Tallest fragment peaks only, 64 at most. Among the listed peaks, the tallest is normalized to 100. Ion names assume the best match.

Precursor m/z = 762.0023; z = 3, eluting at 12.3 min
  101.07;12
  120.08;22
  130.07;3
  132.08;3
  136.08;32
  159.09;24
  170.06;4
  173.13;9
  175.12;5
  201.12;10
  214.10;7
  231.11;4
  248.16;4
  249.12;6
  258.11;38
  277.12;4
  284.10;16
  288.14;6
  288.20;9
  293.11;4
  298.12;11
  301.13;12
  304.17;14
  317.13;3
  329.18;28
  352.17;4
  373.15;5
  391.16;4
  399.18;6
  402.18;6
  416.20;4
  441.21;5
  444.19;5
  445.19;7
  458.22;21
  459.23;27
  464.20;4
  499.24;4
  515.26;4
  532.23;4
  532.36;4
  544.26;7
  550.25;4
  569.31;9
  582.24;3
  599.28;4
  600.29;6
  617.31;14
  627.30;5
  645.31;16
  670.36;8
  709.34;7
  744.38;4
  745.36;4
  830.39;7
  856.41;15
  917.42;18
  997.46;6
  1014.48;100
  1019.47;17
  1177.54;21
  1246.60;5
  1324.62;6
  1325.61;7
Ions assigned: {"175.12": "y1 +R", "288.20": "y2 +L", "569.31": "y5 +GSH", "670.36": "y6 +T", "830.39": "y7 +C(cam)", "917.42": "y8 +S", "1014.48": "y9 +P", "1177.54": "y10 +Y", "1324.62": "y11 +F", "301.13": "b2 +WN", "464.20": "b3 +Y", "997.46": "y9-NH3", "284.10": "b2-NH3", "293.11": "internal-YE", "352.17": "internal-GFF", "120.08": "imm(F)", "136.08": "imm(Y)", "159.09": "imm(W)"}
Possible sequences:
1. WNYYEGFFYPSC(cam)TGSHLR [near certain, 99%]
Bond coverage: 11 of 17
Neutral mass: 2282.985 Da
Order taken from the database: W1-N2, Y4-F7, G14-H16

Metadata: Conditions of this sample: material: cells. Cleavage enzyme: trypsin. Instrument of acquisition: Orbitrap Fusion Lumos.